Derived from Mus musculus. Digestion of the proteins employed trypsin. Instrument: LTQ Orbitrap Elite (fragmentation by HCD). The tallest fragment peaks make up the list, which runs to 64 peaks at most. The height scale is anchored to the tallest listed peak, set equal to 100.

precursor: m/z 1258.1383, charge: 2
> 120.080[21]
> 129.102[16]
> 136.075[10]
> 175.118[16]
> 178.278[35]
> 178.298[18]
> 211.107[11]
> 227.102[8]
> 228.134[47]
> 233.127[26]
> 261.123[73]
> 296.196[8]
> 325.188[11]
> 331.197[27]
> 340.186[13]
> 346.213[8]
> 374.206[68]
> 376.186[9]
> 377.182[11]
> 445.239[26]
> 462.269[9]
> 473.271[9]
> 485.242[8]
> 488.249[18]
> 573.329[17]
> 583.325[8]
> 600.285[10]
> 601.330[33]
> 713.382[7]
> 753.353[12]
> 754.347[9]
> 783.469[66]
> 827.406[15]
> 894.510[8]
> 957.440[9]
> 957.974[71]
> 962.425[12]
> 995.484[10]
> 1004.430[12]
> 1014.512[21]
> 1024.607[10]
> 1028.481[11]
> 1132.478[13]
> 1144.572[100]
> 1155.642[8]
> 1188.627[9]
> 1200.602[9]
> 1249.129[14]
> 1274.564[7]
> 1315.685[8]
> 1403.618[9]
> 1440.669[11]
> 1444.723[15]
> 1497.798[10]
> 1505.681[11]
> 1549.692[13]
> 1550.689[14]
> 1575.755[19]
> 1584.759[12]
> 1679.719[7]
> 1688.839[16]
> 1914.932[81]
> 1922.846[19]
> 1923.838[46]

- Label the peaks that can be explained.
  * 331.20 = y3
* 445.24 = y4
* 573.33 = y5
* 783.47 = y7
* 1024.61 = y9
* 1155.64 = y10
* 1315.69 = y11
* 1444.72 = y12
* 1575.76 = y13
* 1688.84 = y14
* 1914.93 = y16
* 957.97 = y16^2+
* 1014.51 = y17^2+
* 1144.57 = y19^2+
* 228.13 = b2
* 325.19 = b3
* 488.25 = b4
* 601.33 = b5
* 1200.60 = b10
* 129.10 = y1-18
* 894.51 = y8-17
* 211.11 = b2-17
* 583.33 = b5-18
* 1249.13 = p-18^2+
* 227.10 = internal PE
* 233.13 = internal PY-28
* 261.12 = internal PY
* 340.19 = internal LPE
* 374.21 = internal PYL
* 713.38 = internal PYLPEL
* 136.08 = imm(Y)

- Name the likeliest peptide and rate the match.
  VQPYLPELMEC(cam)MLQPLKNPSK (prob. 99%)

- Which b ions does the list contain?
  b2, b3, b4, b5 and b10.